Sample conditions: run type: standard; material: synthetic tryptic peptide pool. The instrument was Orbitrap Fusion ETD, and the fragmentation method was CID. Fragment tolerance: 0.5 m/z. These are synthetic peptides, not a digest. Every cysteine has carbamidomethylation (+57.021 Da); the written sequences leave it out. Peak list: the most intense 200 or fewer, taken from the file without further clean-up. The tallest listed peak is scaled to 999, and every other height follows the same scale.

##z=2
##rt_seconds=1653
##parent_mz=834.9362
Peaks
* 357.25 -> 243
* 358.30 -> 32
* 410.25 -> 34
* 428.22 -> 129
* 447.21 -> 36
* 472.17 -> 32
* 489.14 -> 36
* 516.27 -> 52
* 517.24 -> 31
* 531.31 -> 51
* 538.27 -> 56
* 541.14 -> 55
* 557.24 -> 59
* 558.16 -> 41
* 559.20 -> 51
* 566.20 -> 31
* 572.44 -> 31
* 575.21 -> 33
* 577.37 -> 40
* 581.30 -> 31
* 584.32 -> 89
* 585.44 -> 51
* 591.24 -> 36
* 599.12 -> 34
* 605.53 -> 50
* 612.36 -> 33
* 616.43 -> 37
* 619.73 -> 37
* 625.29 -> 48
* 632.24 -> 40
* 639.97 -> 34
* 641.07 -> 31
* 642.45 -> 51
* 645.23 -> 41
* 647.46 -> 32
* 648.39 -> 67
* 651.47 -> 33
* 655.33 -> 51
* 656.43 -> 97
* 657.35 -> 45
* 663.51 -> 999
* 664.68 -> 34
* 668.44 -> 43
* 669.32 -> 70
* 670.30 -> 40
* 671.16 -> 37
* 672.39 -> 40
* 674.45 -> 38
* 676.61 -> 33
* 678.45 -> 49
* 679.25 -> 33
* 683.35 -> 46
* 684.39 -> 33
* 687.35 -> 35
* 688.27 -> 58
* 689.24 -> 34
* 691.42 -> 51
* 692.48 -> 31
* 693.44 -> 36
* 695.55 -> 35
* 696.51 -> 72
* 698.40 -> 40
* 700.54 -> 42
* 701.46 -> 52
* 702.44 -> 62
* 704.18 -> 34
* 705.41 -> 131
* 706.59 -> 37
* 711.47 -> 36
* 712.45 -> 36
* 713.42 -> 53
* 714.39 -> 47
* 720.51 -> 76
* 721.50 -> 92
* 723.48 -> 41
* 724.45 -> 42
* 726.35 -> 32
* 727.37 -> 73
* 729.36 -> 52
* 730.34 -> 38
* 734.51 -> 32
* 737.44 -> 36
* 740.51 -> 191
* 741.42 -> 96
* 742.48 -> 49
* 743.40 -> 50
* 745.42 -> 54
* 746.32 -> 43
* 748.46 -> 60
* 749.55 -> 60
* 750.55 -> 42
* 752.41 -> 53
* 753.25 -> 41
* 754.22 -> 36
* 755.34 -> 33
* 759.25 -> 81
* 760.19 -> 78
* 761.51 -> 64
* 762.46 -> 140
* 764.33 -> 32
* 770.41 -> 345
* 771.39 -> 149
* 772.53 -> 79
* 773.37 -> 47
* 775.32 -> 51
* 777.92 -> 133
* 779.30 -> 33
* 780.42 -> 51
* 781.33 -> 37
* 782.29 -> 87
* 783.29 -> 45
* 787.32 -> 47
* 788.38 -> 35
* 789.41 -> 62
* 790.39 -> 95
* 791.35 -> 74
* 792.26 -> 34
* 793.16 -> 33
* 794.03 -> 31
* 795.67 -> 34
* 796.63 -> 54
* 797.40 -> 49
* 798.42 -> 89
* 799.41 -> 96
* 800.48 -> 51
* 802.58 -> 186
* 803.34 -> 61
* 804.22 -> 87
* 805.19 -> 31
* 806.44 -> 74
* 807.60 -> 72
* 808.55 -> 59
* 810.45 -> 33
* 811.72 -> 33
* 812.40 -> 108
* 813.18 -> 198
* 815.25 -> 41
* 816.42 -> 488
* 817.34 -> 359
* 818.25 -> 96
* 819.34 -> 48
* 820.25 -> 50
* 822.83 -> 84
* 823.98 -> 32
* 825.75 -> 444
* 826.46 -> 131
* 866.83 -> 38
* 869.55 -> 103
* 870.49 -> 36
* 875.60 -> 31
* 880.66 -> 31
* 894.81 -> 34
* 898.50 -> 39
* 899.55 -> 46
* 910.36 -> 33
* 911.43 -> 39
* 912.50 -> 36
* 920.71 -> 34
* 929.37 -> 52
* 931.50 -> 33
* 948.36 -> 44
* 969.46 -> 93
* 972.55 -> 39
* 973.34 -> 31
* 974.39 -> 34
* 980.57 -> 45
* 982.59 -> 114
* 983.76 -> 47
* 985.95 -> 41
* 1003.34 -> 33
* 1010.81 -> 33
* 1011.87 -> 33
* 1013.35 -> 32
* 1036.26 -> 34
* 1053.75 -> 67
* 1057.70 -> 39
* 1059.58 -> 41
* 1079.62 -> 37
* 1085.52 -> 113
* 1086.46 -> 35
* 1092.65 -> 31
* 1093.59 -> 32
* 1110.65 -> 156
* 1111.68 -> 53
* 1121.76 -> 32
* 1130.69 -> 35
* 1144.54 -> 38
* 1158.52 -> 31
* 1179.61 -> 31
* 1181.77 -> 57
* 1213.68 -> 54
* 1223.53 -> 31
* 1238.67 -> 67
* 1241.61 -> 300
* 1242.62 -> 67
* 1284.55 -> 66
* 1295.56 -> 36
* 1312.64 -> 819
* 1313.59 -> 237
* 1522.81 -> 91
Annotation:
ion	m/z
y3 +PIK	357.25
y4 +A	428.22
y6 +GV	584.32
y7 +R	740.51
y8 +E	869.55
y9 +L	982.59
y11 +GA	1110.65
y14^2 +SGA	663.51
y17^2 +GGD	777.92
b8	559.20
b10 +GA	687.35
b12 +LE	929.37
b13 +R	1085.52
b15 +GV	1241.61
b16 +A	1312.64
b17^2 +P	705.41
b18 +I	1522.81
y11-18	1092.65
b10-18	669.32
b11-18	782.29
b12-18	911.43
b16-17	1295.56
precursor-18^2	825.75
y3 isotope	358.30
b10-18 isotope	670.30
y7 isotope	741.42
b11-18 isotope	783.29
y8 isotope	870.49
y9 isotope	983.76
b13 isotope	1086.46
y11 isotope	1111.68
b15 isotope	1242.62
b16 isotope	1313.59
Rank 1: GGGGDSGAGALERGVAPIK - near certain, 99%
Elemental formula: C69H117N23O25 | Precursor mass error: -0.7 ppm | Intensity explained: 35% | Termini: one end was not made by the enzyme | Order taken from the database: G3-D5, S6-A8, G9-A10, G14-V15